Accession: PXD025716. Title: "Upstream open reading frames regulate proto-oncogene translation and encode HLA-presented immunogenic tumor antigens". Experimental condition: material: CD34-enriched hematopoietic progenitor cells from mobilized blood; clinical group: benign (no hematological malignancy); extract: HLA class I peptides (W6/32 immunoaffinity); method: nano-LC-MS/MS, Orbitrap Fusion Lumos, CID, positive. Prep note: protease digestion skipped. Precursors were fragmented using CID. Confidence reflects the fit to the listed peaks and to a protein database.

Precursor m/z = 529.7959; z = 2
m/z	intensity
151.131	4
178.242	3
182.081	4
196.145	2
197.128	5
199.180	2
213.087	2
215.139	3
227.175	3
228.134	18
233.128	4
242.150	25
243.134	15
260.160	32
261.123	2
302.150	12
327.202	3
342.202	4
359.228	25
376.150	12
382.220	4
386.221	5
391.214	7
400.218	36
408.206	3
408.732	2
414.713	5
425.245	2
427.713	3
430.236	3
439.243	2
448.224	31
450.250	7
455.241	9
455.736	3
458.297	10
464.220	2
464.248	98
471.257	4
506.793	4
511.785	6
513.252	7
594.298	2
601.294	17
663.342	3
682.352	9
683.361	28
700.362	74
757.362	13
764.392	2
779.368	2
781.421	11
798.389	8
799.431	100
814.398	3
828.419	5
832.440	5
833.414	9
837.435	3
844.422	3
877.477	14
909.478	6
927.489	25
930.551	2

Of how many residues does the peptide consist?
Residues: 9.

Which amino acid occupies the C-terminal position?
The residue is leucine or isoleucine (L/I).

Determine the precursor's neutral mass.
Subtract 1.00728 from the m/z and multiply the result by 2: 1057.577 Da.

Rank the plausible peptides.
ERSDIVVQI
Match probability: 99%
Competing matches: none found

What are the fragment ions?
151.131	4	?
178.242	3	?
182.081	4	?
196.145	2	?
197.128	5	?
199.180	2	?
213.087	2	?
215.139	3	?
227.175	3	?
228.134	18	internal VQ
233.128	4	?
242.150	25	y_2-H2O
243.134	15	y_2-NH3
260.160	32	y_2
261.123	2	?
302.150	12	?
327.202	3	internal VVQ
342.202	4	y_3-NH3
359.228	25	y_3
376.150	12	?
382.220	4	?
386.221	5	?
391.214	7	b_7-H2O²⁺
400.218	36	b_7²⁺
408.206	3	?
408.732	2	?
414.713	5	?
425.245	2	?
427.713	3	?
430.236	3	?
439.243	2	?
448.224	31	?
450.250	7	?
455.241	9	b_8-H2O²⁺
455.736	3	b_8-NH3²⁺
458.297	10	y_4
464.220	2	?
464.248	98	b_8²⁺
471.257	4	?
506.793	4	?
511.785	6	?
513.252	7	?
594.298	2	?
601.294	17	b_5
663.342	3	?
682.352	9	b_6-H2O
683.361	28	?
700.362	74	b_6
757.362	13	?
764.392	2	?
779.368	2	?
781.421	11	b_7-H2O
798.389	8	?
799.431	100	b_7
814.398	3	?
828.419	5	?
832.440	5	?
833.414	9	?
837.435	3	?
844.422	3	?
877.477	14	?
909.478	6	b_8-H2O
927.489	25	b_8
930.551	2	?

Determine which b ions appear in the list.
b5, b6, b7 and b8.

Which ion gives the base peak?
You are looking at b_7 at m/z 799.431, which corresponds to the first 7 residues (ERSDIVV), charge 1+.